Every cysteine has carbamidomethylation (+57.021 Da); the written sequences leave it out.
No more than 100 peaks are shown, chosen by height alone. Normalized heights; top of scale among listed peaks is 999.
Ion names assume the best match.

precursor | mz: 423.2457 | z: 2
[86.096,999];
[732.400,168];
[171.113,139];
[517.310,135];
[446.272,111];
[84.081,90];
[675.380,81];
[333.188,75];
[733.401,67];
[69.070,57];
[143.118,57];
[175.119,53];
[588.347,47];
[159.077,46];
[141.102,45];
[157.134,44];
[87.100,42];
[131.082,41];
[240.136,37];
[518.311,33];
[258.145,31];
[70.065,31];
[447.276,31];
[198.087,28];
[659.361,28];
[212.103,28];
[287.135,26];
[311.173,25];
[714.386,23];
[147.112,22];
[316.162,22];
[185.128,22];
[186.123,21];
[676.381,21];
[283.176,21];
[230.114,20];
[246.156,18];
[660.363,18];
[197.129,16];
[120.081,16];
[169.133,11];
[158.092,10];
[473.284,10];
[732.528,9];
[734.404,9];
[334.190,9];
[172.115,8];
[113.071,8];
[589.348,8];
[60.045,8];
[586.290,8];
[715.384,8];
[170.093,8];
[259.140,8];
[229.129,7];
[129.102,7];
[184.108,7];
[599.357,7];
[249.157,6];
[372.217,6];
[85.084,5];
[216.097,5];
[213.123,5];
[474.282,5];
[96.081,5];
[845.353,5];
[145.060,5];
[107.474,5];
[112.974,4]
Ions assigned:
175.12 → y1
246.16 → y2
333.19 → y3
446.27 → y4
517.31 → y5
588.35 → y6
675.38 → y7
732.40 → y8
171.11 → b2
258.15 → b3
158.09 → y1-NH3
229.13 → y2-NH3
316.16 → y3-NH3
714.39 → y8-H2O
240.14 → b3-H2O
311.17 → b4-H2O
143.12 → a2
131.08 → int(SA-CO)
145.06 → int(GS)
157.13 → int(AL-CO)
159.08 → int(SA)
185.13 → int(AL)
198.09 → int(GSA-H2O)
212.10 → int(SAA-H2O)
216.10 → int(GSA)
230.11 → int(SAA)
287.14 → int(GSAA)
60.05 → imm(S)
86.10 → imm(L/I)
87.10 → imm(L/I) 13C
172.12 → b2 13C
334.19 → y3 13C
447.28 → y4 13C
518.31 → y5 13C
589.35 → y6 13C
676.38 → y7 13C
715.38 → y8-H2O 13C
733.40 → y8 13C
734.40 → y8 13C2
Sequence: IGSAALSAR
Probability correct: 99%
PTMs: none
Chemical formula: C35H64N12O12
Theoretical neutral mass: 844.4767 Da
Mass error: +0.2 ppm
Share of listed intensity explained: 84%
Source protein: Serine hydroxymethyltransferase (glyA, P56089)
Taxon: Helicobacter pylori
Neutral mass: 844.477 Da
Residues whose order the peaks leave open: none

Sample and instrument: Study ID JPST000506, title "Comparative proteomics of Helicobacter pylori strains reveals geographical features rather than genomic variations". Sample details: organism: Helicobacter pylori. Proteins were proteolysed with trypsin.